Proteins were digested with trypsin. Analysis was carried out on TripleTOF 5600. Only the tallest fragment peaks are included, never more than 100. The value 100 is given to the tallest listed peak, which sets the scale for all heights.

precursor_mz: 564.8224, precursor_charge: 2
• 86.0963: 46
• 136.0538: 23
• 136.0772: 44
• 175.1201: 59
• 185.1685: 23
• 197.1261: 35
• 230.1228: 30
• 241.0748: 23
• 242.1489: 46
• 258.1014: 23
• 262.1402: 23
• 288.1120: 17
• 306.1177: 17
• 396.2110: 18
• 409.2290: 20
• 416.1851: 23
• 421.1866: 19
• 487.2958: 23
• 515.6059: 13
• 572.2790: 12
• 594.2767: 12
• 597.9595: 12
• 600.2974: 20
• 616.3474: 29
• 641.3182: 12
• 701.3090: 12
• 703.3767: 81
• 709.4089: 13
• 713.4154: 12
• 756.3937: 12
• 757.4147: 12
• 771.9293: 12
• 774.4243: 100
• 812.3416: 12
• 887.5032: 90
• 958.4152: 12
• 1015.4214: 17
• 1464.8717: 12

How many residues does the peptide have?
Residues: 11.

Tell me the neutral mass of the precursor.
Multiplying (m/z − 1.00728) by 2 gives a neutral mass of 1127.630 Da.

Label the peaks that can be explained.
- 175.1201: y(1) +R
- 487.2958: y(4) +QAL
- 616.3474: y(5) +E
- 703.3767: y(6) +S
- 774.4243: y(7) +A
- 887.5032: y(8) +L
- 242.1489: b(3) +AAV
- 756.3937: y(7)-18
- 86.0963: imm. L/I

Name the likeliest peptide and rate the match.
AAVLASEQALR
Reliability: 0.99

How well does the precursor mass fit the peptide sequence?
Theoretical m/z 564.8222; mass error +0.3 ppm.